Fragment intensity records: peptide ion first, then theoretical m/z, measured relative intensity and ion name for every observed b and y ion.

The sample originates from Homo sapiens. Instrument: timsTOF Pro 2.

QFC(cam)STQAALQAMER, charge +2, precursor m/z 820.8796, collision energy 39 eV
304.16 33 y2
436.16 42 b3
506.24 68 y4
523.20 48 b4
634.30 53 y5
747.38 40 y6
752.30 19 b6
818.42 100 y7
889.46 59 y8
1017.51 33 y9
1118.56 34 y10
1205.59 44 y11
1206.56 46 b11
1365.62 36 y12

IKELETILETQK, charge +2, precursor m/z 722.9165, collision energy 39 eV
242.19 46 b2
371.23 68 b3
376.22 53 y3
505.26 57 y4
613.36 47 b5
618.35 52 y5
714.40 100 b6
731.43 30 y6
827.49 18 b7
832.48 14 y7
961.52 33 y8
1074.60 43 y9
1170.66 22 b10
1203.65 67 y10

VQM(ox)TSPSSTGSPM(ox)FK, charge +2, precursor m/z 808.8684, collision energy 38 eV
375.17 58 b3
476.22 51 b4
538.27 97 y4
563.25 100 b5
625.30 51 y5
682.32 46 y6
783.37 41 y7
834.37 60 b8
957.43 83 y9
1054.49 50 y10
1141.52 47 y11
1242.57 28 y12
1389.60 45 y13

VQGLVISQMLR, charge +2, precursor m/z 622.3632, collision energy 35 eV
285.16 96 b3
398.24 30 b4
419.24 29 y3
497.31 18 b5
547.30 24 y4
634.33 100 y5
747.42 64 y6
825.48 34 b8
846.49 71 y7
959.57 16 y8
1016.59 66 y9
1144.65 24 y10

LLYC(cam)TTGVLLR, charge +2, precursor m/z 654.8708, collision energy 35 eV
227.18 43 b2
390.24 39 b3
401.29 48 y3
500.36 32 y4
550.27 21 b4
557.38 41 y5
658.42 61 y6
759.47 100 y7
919.50 69 y8
1082.57 40 y9
1195.65 24 y10

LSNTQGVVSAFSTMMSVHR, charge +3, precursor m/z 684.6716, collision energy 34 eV
411.25 72 y3
548.26 100 y9^2
629.32 78 y5
760.36 31 y6
799.43 14 b8
861.41 85 y7
948.44 42 y8
1253.58 64 y11